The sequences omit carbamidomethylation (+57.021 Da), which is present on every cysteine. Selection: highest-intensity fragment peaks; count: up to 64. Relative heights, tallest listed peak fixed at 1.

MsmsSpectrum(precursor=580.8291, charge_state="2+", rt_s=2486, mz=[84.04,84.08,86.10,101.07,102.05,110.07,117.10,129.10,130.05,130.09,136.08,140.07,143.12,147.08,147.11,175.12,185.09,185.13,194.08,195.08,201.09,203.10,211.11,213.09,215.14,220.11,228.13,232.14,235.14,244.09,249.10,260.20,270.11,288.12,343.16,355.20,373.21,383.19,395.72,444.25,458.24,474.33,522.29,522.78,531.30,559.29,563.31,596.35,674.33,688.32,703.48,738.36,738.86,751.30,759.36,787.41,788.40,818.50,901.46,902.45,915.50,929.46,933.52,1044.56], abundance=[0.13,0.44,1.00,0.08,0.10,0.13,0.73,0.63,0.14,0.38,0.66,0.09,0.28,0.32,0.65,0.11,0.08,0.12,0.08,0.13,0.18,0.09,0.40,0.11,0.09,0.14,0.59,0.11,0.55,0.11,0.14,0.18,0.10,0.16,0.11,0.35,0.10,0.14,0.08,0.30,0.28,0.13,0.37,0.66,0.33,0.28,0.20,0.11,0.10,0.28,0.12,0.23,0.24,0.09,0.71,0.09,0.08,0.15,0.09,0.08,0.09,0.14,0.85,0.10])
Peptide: VQDDTKTLIK
ID confidence: 0.99
PTMs: none | Error: -1.0 ppm | Bond coverage: 7 of 9 | Organism: Homo sapiens | Order not shown by the fragments: T5-K6, T7-L8
Assignments: 84.04 is Imm-Q-NH3 | 84.08 is Imm-K-NH3 | 86.10 is Imm-L/I | 101.07 is Imm-Q | 129.10 is y1-H2O | 130.09 is y1-NH3 | 147.11 is y1 | 211.11 is b2-NH3 | 228.13 is b2 | 260.20 is y2 | 343.16 is b3 | 474.33 is y4 | 522.29 is y9-H2O 2+ | 522.78 is y9-NH3 2+ | 531.30 is y9 2+ | 703.48 is y6 | 818.50 is y7 | 901.46 is b8 | 933.52 is y8 | 1044.56 is y9-NH3

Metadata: The specimen is from Homo sapiens. Sample conditions: strain: K562; treatment: none (nuclear proteome); extract: nuclear extract, FASP digest; method: label-free, UPS2 spike-in. Peptides were generated by digestion with trypsin. Fragment ions were generated by HCD.